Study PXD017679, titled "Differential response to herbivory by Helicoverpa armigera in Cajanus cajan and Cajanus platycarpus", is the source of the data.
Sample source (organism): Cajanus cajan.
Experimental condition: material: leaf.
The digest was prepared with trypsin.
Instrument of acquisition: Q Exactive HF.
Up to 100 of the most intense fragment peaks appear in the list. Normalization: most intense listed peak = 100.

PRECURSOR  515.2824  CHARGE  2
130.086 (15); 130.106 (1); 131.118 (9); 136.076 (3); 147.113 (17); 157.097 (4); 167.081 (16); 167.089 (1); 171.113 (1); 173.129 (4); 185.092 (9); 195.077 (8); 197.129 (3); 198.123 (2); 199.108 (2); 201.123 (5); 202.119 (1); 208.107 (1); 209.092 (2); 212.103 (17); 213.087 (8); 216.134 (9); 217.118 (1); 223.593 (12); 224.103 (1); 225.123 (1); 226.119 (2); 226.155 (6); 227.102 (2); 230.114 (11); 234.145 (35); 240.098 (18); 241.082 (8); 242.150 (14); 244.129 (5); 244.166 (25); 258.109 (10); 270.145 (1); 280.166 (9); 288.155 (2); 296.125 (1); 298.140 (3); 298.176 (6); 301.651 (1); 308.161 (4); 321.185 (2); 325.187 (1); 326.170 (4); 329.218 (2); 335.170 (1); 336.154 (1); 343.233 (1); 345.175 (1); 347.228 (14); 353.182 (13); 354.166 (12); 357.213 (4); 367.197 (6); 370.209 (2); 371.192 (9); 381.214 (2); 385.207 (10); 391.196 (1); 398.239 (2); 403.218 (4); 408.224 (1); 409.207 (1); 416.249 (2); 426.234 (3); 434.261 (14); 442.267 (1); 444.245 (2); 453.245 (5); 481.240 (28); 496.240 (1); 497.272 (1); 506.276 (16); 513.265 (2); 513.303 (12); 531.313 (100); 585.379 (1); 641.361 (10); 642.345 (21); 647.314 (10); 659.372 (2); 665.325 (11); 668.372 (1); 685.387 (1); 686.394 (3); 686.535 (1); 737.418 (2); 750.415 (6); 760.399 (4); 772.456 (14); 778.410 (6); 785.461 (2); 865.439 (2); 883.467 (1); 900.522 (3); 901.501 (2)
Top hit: QELQPSLSK
Estimated confidence: confident
Mods: none | Molecular formula: C44H76N12O16 | Error: +0.0 ppm | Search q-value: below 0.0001 | Source protein: Uncharacterized protein (KK1_033808, A0A151RQ57) | Order not shown by the fragments: none
Peak labels: 130.086 [y1-NH3], 147.113 [y1], 157.097 [int. PS-CO], 167.081 [int. PS-H2O], 173.129 [int. SL-CO], 185.092 [int. PS], 198.123 [int. QP-CO], 201.123 [int. SL], 216.134 [y2-H2O], 217.118 [y2-NH3], 226.119 [int. QP], 230.114 [a2], 234.145 [y2], 240.098 [b2-H2O], 241.082 [b2-NH3], 242.150 [int. LQ], 258.109 [b2], 270.145 [int. SLS-H2O], 280.166 [int. PSL-H2O], 288.155 [int. SLS], 298.176 [int. PSL], 321.185 [y6-H2O^2], 329.218 [y3-H2O], 347.228 [y3], 353.182 [b3-H2O], 354.166 [b3-NH3], 371.192 [b3], 385.207 [int. PSLS], 416.249 [y4-H2O], 426.234 [int. LQPS], 434.261 [y4], 481.240 [b4-H2O], 506.276 [prec-H2O^2], 513.303 [y5-H2O], 531.313 [y5], 641.361 [y6-H2O], 642.345 [y6-NH3], 659.372 [y6], 665.325 [b6-H2O], 772.456 [y7], 778.410 [b7-H2O], 865.439 [b8-H2O], 901.501 [y8]
Probably co-isolated: KDTVIGAVPK, 2+, precursor 514.31. Ions: 244.129 [b2], 244.166 [y2], 343.233 [y3], 345.175 [b3], 444.245 [b4], 685.387 [b7]